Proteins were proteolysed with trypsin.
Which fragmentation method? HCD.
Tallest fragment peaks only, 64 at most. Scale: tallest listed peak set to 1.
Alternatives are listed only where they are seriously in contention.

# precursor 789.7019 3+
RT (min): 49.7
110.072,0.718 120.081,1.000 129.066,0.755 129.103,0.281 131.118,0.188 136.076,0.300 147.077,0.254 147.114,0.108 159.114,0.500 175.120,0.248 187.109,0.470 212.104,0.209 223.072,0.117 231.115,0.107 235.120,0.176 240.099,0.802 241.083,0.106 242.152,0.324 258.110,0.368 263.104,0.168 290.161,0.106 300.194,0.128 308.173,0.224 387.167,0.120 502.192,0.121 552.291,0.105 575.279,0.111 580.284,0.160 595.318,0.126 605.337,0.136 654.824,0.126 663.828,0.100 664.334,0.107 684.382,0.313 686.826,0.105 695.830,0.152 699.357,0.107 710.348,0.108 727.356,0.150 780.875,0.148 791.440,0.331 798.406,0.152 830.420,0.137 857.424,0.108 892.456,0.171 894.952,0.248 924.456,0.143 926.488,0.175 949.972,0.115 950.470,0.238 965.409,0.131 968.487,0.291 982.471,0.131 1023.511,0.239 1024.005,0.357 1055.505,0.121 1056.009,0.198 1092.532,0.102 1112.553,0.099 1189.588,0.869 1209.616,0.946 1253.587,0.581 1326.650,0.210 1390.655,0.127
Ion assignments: {"110.072": "immonium H", "120.081": "immonium F", "175.120": "y1", "212.104": "y3²⁺", "240.099": "b2-H2O", "241.083": "b2-NH3", "258.110": "b2", "308.173": "int GIH", "387.167": "b3-H2O", "502.192": "b4-H2O", "663.828": "y12-CH4SO²⁺", "664.334": "y12-CH4SO²⁺+i", "686.826": "y12-H2O²⁺", "695.830": "y12²⁺", "780.875": "y14²⁺", "830.420": "y15²⁺", "892.456": "y17-CH4SO²⁺", "924.456": "y17²⁺", "1023.511": "y19-CH4SO²⁺", "1024.005": "y19-CH4SO²⁺+i", "1055.505": "y19²⁺", "1056.009": "y19²⁺+i", "1092.532": "y10-CH4SO", "1189.588": "y11-CH4SO", "1253.587": "y11", "1326.650": "y12-CH4SO", "1390.655": "y12"}
Assignment: EQFDSTVGIHPSAAEEFVTM(ox)R
Reliability: 90%
Modifications: oxidation on M20
Calculated monoisotopic mass: 2366.0849 Da
Cleavages seen: 8 of 20
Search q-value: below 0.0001
Order not fixed by the main ion series: E1-Q2, F3-D4, S5-T6, G8-I9, P11-V18, T19-M20